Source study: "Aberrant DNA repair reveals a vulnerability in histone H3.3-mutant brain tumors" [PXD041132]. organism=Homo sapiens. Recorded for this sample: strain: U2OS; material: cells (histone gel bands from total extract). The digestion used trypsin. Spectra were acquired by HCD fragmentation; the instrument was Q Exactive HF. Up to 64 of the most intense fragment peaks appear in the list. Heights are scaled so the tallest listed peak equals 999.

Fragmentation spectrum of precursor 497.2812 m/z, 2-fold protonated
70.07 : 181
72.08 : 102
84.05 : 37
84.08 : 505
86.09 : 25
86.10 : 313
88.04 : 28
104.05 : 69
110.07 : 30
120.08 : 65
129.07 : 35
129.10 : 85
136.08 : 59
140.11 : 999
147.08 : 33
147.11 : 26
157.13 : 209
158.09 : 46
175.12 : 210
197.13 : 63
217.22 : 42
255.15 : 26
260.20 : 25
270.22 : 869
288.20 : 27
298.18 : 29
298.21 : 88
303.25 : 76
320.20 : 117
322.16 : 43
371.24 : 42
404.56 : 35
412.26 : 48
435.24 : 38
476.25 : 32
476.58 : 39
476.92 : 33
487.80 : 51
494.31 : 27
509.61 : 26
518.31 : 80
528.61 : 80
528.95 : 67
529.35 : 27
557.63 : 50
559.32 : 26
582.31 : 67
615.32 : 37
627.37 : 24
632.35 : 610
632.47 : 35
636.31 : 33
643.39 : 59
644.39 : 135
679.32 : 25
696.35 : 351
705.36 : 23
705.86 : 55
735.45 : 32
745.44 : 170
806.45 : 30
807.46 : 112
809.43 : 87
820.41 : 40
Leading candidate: K(+56.03)INFLM(+15.99)R, 0.90
Modifications: propionylation on K1 and oxidation on M6
Precursor error: +0.1 ppm
Bonds covered: 6 of 6
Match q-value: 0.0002
Protein match: Small ribosomal subunit protein bS21m (MRPS21, P82921)
Taxon: Homo sapiens
Precursor neutral mass: 992.548 Da
Order not fixed by the main ion series: none
Matched peaks:
| m/z | ion |
|---|---|
| 175.12 | y1 |
| 322.16 | y2 |
| 435.24 | y3 |
| 582.31 | y4 |
| 696.35 | y5 |
| 809.43 | y6 |
| 298.21 | b2 |
| 412.26 | b3 |
| 559.32 | b4 |
| 158.09 | y1-NH3 |
| 371.24 | y3-CH4SO |
| 518.31 | y4-CH4SO |
| 632.35 | y5-CH4SO |
| 679.32 | y5-NH3 |
| 745.44 | y6-CH4SO |
| 157.13 | a1 |
| 270.22 | a2 |
| 86.10 | immonium L/I |
| 104.05 | immonium M |
| 120.08 | immonium F |